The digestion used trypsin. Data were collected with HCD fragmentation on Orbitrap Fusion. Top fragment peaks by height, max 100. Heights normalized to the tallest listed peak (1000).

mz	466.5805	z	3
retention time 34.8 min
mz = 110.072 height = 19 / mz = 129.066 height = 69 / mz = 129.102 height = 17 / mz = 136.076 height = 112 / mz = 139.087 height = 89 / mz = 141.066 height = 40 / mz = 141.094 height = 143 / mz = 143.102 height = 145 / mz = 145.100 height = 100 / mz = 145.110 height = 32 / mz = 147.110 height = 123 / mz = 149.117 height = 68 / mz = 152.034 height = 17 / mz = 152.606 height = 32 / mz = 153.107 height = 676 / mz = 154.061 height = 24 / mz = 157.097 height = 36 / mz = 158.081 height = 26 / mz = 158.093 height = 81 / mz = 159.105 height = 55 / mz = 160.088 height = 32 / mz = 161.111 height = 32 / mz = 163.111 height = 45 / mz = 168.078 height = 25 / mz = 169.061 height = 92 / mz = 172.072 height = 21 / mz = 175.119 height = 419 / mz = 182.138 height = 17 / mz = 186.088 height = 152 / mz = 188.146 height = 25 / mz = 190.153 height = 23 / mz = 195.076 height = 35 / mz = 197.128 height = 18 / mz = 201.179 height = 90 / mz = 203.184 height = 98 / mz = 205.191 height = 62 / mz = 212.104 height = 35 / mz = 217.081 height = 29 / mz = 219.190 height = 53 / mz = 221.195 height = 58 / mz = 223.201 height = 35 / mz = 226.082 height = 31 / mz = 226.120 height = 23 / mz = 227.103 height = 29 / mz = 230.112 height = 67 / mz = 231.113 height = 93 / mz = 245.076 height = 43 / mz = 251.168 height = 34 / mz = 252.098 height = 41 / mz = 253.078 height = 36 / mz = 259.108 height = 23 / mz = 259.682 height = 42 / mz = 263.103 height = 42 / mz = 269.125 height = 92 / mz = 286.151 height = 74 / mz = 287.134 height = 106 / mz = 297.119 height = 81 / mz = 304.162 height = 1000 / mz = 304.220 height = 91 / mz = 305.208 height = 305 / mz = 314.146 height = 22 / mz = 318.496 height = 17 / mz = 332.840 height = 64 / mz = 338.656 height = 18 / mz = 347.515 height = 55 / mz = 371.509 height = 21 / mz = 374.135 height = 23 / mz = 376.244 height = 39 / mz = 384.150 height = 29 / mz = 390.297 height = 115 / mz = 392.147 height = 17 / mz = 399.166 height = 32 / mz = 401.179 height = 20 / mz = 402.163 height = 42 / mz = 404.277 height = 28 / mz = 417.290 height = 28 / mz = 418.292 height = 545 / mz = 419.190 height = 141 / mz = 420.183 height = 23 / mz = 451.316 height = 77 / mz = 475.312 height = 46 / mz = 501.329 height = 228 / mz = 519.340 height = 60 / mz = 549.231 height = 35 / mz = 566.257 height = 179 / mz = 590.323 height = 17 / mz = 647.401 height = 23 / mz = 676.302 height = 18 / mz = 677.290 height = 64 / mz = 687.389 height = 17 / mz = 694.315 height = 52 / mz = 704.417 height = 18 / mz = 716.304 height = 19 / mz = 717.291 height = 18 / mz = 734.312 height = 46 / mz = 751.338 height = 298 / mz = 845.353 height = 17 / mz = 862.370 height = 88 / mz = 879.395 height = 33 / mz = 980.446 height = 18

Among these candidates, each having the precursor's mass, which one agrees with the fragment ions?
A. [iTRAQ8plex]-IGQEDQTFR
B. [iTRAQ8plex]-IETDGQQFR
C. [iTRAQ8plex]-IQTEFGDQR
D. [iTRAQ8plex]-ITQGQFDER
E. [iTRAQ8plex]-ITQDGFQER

D, [iTRAQ8plex]-ITQGQFDER. The b and y ion matches total 4 for A, 3 for B, 5 for C, 12 for D and 8 for E.

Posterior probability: 0.99
Fragment ions:
175.12	y1
304.16	y2
419.19	y3
566.26	y4
694.32	y5
751.34	y6
879.40	y7
980.45	y8
418.29	b1
519.34	b2
647.40	b3
704.42	b4
158.09	y1-NH3
286.15	y2-H2O
287.13	y2-NH3
401.18	y3-H2O
402.16	y3-NH3
549.23	y4-NH3
676.30	y5-H2O
677.29	y5-NH3
338.66	y5-H2O 2+
734.31	y6-NH3
862.37	y7-NH3
501.33	b2-H2O
687.39	b4-NH3
390.30	a1
186.09	QG internal
212.10	TQ-H2O internal
217.08	DE-CO internal
230.11	TQ internal
245.08	DE internal
263.10	FD internal
314.15	QGQ internal
374.14	FDE-H2O internal
392.15	FDE internal